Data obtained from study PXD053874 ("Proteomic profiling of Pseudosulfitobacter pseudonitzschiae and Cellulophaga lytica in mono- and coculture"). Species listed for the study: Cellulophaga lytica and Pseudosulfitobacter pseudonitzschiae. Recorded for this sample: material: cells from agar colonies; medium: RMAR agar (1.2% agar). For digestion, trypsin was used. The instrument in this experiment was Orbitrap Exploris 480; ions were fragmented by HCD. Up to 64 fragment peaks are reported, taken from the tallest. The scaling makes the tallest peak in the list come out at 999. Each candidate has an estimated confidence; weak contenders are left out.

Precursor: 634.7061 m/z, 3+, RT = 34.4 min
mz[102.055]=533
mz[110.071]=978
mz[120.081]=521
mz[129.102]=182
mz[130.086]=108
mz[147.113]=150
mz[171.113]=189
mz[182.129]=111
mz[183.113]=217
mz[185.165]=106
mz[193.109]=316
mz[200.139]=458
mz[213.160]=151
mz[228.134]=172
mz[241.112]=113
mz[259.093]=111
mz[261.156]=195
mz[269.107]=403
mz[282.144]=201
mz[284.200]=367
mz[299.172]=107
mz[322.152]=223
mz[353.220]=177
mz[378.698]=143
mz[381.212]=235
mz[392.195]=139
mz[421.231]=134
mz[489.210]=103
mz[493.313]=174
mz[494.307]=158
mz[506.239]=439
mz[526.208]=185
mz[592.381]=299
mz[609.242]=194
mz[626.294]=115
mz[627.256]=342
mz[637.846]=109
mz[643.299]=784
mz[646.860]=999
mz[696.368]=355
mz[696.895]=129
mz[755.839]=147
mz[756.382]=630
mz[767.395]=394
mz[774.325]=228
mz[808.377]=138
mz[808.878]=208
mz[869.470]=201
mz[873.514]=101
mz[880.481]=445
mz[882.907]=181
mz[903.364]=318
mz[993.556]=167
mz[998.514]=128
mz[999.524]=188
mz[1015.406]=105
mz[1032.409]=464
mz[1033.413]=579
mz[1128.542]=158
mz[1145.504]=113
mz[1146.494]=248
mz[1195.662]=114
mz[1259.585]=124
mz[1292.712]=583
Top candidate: QVAVLVPTTILAFQHHK [very strong]
Monoisotopic mass: 1901.0887 Da
Precursor error: +4.1 ppm
Fragment annotation: {"110.071": "H immonium", "120.081": "F immonium", "129.102": "y_1-H2O", "130.086": "y_1-NH3", "147.113": "y_1", "171.113": "internal VA", "185.165": "internal VL-CO", "200.139": "a_2", "213.160": "internal VL", "228.134": "b_2", "282.144": "b_3-NH3", "299.172": "b_3", "381.212": "b_4-NH3", "421.231": "y_3", "493.313": "b_5-H2O", "592.381": "b_6-H2O", "646.860": "y_11^2+", "767.395": "y_6", "880.481": "y_7", "993.556": "y_8", "1195.662": "y_10", "1292.712": "y_11"}
Probably co-isolated: HMQETFEEIIHNMGGK (3+), giving y_3 261.156, b_2 269.107, y_4 392.195, y_5 506.239, b_4 526.208, b_5 627.256, y_6 643.299, y_7 756.382, b_6 774.325, y_8 869.470, b_7 903.364, y_9 998.514, b_8 1032.409